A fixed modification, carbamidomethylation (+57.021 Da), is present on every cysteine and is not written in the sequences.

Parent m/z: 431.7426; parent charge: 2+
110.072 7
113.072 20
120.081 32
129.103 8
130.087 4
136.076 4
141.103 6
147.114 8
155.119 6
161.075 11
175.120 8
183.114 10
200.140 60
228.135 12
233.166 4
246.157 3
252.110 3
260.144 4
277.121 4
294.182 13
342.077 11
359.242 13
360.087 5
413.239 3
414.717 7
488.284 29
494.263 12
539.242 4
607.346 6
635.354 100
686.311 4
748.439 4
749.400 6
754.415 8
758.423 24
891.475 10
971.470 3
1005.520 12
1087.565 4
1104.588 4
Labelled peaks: 175.120 is y1 +R, 246.157 is y2 +A, 359.242 is y3 +L, 488.284 is y4 +E, 635.354 is y5 +F, 748.439 is y6 +L, 228.135 is b2 +NL, 200.140 is a2, 277.121 is int. FE, 120.081 is immonium F
Peptide call: NLFELAR [almost certain]
Modifications: none
Chemical formula: C39H63N11O11
Monoisotopic mass: 861.4709 Da
Explained intensity: 54%
Bonds covered: 6 of 6
Protein: Vacuolar protein sorting-associated protein 4A (VPS4A, Q9UN37)
Protein positions: 211-217
Taxon: Homo sapiens
Order not fixed by the main ion series: none

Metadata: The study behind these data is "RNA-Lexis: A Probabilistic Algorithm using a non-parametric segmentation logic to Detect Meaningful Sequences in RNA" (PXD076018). The sample derives from Homo sapiens. Proteolysis was carried out with trypsin. The measurements were made on Orbitrap Exploris 480. Peaks come from MaxQuant's processed lists, in which most multiply charged fragments are given as 1+.